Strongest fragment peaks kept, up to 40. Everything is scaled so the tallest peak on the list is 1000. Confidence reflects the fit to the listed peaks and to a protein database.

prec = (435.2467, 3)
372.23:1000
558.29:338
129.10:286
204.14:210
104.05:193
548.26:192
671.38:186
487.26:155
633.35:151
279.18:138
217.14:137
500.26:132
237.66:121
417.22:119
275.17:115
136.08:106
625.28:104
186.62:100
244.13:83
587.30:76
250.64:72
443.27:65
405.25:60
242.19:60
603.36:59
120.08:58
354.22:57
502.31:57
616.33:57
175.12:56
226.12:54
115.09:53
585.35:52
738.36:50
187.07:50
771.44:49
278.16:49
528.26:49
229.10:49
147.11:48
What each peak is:
- 104.05: imm(M)
- 129.10: y1-H2O
- 136.08: imm(Y)
- 147.11: y1
- 186.62: y4++
- 187.07: internal AD
- 204.14: y2
- 226.12: internal PAG
- 229.10: internal PM
- 242.19: b2
- 244.13: y5++
- 275.17: y3
- 354.22: y4-H2O
- 372.23: y4
- 405.25: b3
- 487.26: y5
- 502.31: b4
- 528.26: internal PMLAD
- 558.29: y6
- 616.33: b5-NH3
- 633.35: b5
- 671.38: y7
Putative peptide: IKYPMLADPAGK 99%
Formula: C60H98N14O16S
Precursor error: +13.5 ppm
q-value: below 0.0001
Neutral mass: 1302.718 Da
Stretches of unproven order: I1-K2

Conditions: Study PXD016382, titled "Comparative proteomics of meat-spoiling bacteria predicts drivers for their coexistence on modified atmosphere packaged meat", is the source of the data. Recorded for this sample: material: bacterial cells; medium: meat simulation medium; time: exponential growth phase. The protease used was trypsin. Instrument used: Q Exactive HF-X. Fragmentation used: HCD.